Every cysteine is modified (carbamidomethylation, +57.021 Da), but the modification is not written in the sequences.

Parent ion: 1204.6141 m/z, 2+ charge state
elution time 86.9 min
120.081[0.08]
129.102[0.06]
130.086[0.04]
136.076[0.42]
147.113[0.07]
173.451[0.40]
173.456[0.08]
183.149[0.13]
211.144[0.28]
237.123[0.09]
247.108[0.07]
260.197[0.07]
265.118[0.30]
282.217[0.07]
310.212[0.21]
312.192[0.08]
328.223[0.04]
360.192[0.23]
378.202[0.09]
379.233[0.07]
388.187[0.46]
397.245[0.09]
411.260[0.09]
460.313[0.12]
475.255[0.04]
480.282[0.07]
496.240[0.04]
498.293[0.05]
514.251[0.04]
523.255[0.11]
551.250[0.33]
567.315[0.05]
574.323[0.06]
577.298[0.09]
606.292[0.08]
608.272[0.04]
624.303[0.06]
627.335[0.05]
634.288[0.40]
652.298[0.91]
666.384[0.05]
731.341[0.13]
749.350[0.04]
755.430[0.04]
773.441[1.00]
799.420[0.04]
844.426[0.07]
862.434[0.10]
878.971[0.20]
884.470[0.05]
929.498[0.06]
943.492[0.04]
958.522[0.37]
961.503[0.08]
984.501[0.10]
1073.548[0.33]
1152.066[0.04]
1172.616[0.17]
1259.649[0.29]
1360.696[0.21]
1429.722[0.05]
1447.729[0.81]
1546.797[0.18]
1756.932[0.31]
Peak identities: {"y1": 147.113, "y2": 260.197, "y4": 460.313, "y7": 773.441, "y9": 958.522, "y10": 1073.548, "y11": 1172.616, "y12": 1259.649, "y13": 1360.696, "y14": 1447.729, "y15": 1546.797, "y17": 1756.932, "y17^2": 878.971, "y18^2": 929.498, "b3": 388.187, "b4": 551.250, "b5": 652.298, "b6": 749.350, "b7": 862.434, "b8": 961.503, "y1-H2O": 129.102, "y1-NH3": 130.086, "y7-H2O": 755.430, "y8-NH3": 884.470, "y14-H2O": 1429.722, "b5-H2O": 634.288, "b6-H2O": 731.341, "b7-H2O": 844.426, "b8-H2O": 943.492, "a2": 247.108, "a3": 360.192, "a4": 523.255, "a5": 624.303, "internal PL-CO": 183.149, "internal PL": 211.144, "internal YT-CO": 237.123, "internal YT": 265.118, "internal PLV": 310.212, "internal TPL": 312.192, "internal IYT": 378.202, "internal PLVS": 397.245, "internal TPLV": 411.260, "internal IYTP": 475.255, "internal PLVST": 498.293, "internal PSESL": 514.251, "internal PSESLL": 627.335, "imm(Y)": 136.076}
Proposed sequence: [Gln->pyro-Glu]-QYIYTPLVSTSVDGQPSESLLK, firm, 99%
Modifications: cyclisation to pyroglutamate on the N-terminus
Formula: C109H170N24O37
Calculated monoisotopic mass: 2407.2159 Da
Mass error: -0.9 ppm
Matched intensity: 87%
Bond coverage: 15 of 21
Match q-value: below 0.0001
Taxon: Sulfurospirillum multivorans
Measured neutral mass: 2407.214 Da
Order not fixed by the main ion series: Q1-I3, G14-Q15, P16-E18, S19-L20

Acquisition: The study covers Sulfurospirillum multivorans and Sulfurospirillum cavolei NBRC 109482. Experimental condition: material: cells; extract: crude extract, short SDS gel cleanup. Peptides were produced with trypsin as the protease. Instrument: Orbitrap Fusion; fragmentation: HCD.